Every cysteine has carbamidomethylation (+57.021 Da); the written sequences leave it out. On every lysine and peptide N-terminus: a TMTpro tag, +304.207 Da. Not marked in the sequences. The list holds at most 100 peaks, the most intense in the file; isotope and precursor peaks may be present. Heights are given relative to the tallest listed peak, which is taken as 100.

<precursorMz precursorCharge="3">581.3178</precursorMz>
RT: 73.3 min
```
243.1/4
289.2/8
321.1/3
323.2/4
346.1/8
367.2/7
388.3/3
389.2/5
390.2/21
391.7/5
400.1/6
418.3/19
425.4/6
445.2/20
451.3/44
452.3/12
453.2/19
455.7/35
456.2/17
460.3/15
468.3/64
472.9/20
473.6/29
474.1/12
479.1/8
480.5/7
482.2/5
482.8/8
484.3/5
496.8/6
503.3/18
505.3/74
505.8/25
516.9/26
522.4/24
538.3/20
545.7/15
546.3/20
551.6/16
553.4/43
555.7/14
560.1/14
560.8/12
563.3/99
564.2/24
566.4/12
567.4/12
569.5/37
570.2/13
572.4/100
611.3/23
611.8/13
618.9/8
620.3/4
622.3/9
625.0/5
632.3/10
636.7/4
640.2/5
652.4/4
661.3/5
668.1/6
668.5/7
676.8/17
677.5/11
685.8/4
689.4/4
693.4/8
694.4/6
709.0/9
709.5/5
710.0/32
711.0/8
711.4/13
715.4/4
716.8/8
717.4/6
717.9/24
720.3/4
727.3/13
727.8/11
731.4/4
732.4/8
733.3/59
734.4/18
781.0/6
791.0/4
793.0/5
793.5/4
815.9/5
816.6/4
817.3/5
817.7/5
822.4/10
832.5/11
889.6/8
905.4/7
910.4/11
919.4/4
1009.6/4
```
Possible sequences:
#1 SIYNQVTELTNR (prob. 0.90)
Formula: C69[13C]7H125N19[15N]2O25
Share of listed intensity explained: 20%
Cleavages seen: 7 of 11
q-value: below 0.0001
Organism: Streptomyces formicae
Residues whose order the peaks leave open: S1-Y3, N4-Q5, N11-R12
What each peak is: 505.3: b_2+ or b_6++, 733.3: y_6+, 390.2: y_3+, 538.3: y_9++, 503.3: y_4+, 734.4: y_6+ isotope, 676.8: b_9++, 555.7: b_7++, 727.3: b_10++, 832.5: y_7+, 910.4: b_5+, 632.3: y_5+, 289.2: y_2+, 367.2: y_6++, 620.3: b_8++, 1009.6: b_6+

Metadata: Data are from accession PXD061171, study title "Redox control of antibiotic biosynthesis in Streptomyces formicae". Sample source (organism): Streptomyces formicae. The study examines how the formicamycin biosynthetic gene cluster in Streptomyces formicae is regulated by its pathway-specific regulators, including the redox-sensitive MarR-family repressor ForJ. Whole-cell proteomics compared wild type with a forJ deletion mutant grown on solid medium, using TMT16plex multiplexing with high-pH reversed-phase fractionation. Conditions of this sample: material: whole-cell biomass; medium: SFM agar; time: 5 days growth. The proteins underwent trypsin digestion. MS/MS on Orbitrap Eclipse, fragmentation by CID. Fragment masses are of low resolution, good to about 0.5 m/z.